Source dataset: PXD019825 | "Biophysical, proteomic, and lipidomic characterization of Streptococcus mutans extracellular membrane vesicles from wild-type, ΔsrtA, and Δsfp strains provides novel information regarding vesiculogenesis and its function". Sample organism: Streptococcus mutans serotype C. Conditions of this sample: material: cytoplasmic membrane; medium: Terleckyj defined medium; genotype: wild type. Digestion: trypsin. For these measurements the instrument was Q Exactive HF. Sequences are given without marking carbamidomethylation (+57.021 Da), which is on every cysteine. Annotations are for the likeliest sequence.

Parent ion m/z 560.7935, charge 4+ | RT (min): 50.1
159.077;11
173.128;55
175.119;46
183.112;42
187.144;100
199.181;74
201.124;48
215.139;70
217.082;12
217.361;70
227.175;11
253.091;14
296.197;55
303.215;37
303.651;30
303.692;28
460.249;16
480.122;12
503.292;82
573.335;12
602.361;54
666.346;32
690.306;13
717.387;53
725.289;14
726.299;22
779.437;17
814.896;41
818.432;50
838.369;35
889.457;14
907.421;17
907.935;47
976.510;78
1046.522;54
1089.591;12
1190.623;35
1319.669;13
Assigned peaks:
  187.14 int. TL-28
  503.29 y4
  976.51 y9
  199.18 int. LI-28
  215.14 int. TL
  173.13 a2
  296.20 b3-18
  602.36 y5
  717.39 y6
  818.43 y7
  201.12 b2
  175.12 y1
  183.11 b2-18
  814.90 y15^2
  303.22 y2
  1190.62 y11
  907.42 y17^2
  889.46 y8
  1319.67 y12
  217.08 int. TD
  1089.59 y10
  227.18 int. LI
  159.08 int. SA
Peptide: VTLIGQDGHETISATDVAEKR
Confidence: high
Alternative assignments: none close
PTMs: none
Chemical formula: C94H158N28O35
Monoisotopic mass: 2239.1444 Da
Backbone bonds with an ion: 14 of 20
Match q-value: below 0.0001
From protein: Alanine racemase (alr, Q8DSF4)
Protein positions: 327-347
Organism: Streptococcus mutans
Neutral mass: 2239.145 Da
Order not fixed by the main ion series: V1-T2, G5-Q6, D7-H9, A18-E19